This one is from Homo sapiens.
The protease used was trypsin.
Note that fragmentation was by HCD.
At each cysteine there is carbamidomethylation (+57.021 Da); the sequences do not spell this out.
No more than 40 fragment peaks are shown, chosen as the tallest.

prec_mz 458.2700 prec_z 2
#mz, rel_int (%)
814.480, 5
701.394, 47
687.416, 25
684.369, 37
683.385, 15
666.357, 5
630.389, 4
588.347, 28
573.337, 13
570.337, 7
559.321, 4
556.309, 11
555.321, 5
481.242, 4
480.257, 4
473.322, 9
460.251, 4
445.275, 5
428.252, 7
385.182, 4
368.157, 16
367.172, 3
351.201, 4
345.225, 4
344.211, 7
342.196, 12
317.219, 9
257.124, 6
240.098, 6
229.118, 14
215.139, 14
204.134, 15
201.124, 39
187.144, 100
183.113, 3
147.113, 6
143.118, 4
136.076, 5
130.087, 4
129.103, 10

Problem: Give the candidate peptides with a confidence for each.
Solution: TLQQQLGK (0.90)

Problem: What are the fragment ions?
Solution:
mz,ion
147.113,y1 +K
204.134,y2 +G
317.219,y3 +L
445.275,y4 +Q
573.337,y5 +Q
701.394,y6 +Q
351.201,y6++
814.480,y7 +L
215.139,b2 +TL
129.103,y1-H2O
130.087,y1-NH3
428.252,y4-NH3
556.309,y5-NH3
684.369,y6-NH3
187.144,a2
257.124,int. QQ
385.182,int. QQQ

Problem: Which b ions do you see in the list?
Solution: b2.